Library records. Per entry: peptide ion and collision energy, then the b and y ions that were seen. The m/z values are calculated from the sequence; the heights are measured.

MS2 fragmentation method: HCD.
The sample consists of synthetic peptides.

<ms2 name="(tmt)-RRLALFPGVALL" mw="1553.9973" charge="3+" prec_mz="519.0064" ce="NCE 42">
<mz_values>132.102 245.186 363.750 420.292 493.827 542.353 570.864 620.398 655.917 986.646 1140.720</mz_values>
<intensity_values>14 9 1 4 18 8 100 44 19 2 3</intensity_values>
<annotation>"y1" "y2" "b4 2+" "b5 2+" "b6 2+" "b7 2+" "b8 2+" "b9 2+" "b10 2+" "b6" "b8"</annotation>
</ms2>

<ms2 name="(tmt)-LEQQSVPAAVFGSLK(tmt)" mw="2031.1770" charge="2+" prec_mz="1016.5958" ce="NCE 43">
<mz_values>343.254 376.276 472.297 489.360 576.392 600.355 633.413 728.414 780.482 815.446 879.550 914.514 950.587 1021.624 1082.604 1118.677 1153.641 1304.778</mz_values>
<intensity_values>58 73 91 20 21 57 43 77 43 100 11 39 9 5 8 35 6 4</intensity_values>
<annotation>"b1" "y1" "b2" "y2" "y3" "b3" "y4" "b4" "y5" "b5" "y6" "b6" "y7" "y8" "b8" "y9" "b9" "y11"</annotation>
</ms2>

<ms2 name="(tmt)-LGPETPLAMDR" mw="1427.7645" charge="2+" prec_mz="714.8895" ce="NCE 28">
<mz_values>175.119 343.254 400.276 626.371 727.419 1086.525 1254.660</mz_values>
<intensity_values>100 67 33 33 33 67 67</intensity_values>
<annotation>"y1" "b1" "b2" "b4" "b5" "y10" "b10"</annotation>
</ms2>

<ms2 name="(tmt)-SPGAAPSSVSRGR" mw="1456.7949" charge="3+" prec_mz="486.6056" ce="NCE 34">
<mz_values>175.119 232.140 238.140 287.675 317.202 331.191 423.233 458.752 471.276 475.274 522.781 542.314 571.307 574.342 613.351 613.838 642.349 661.374 748.406 845.459</mz_values>
<intensity_values>19 7 3 5 46 5 72 13 21 10 4 65 100 28 78 9 14 4 7 13</intensity_values>
<annotation>"y1" "y2" "y4 2+" "y5 2+" "b1" "y6 2+" "y8 2+" "y9 2+" "b3" "y4" "y11 2+" "b4" "y12 2+" "y5" "b5" "b11 2+" "b12 2+" "y6" "y7" "y8"</annotation>
</ms2>

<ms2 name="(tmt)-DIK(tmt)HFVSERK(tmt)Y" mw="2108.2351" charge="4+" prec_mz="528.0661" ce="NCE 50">
<mz_values>182.081 318.204 345.197 348.224 408.273 412.745 456.261 458.281 472.275 476.803 524.308 539.339 550.337 551.328 579.329 599.871 643.387 647.859 695.440 826.488 911.515 1010.583 1157.652 1294.711</mz_values>
<intensity_values>15 5 100 10 76 2 3 32 4 65 4 22 10 2 4 3 3 6 5 3 3 3 3 4</intensity_values>
<annotation>"y1" "b4 3+" "b1" "y3 2+" "b3 2+" "y4 2+" "y5 2+" "b2" "b8 3+" "b4 2+" "b9 3+" "y2" "b5 2+" "y9 3+" "y7 2+" "b6 2+" "b7 2+" "y8 2+" "y3" "y9 2+" "y5" "y6" "y7" "y8"</annotation>
</ms2>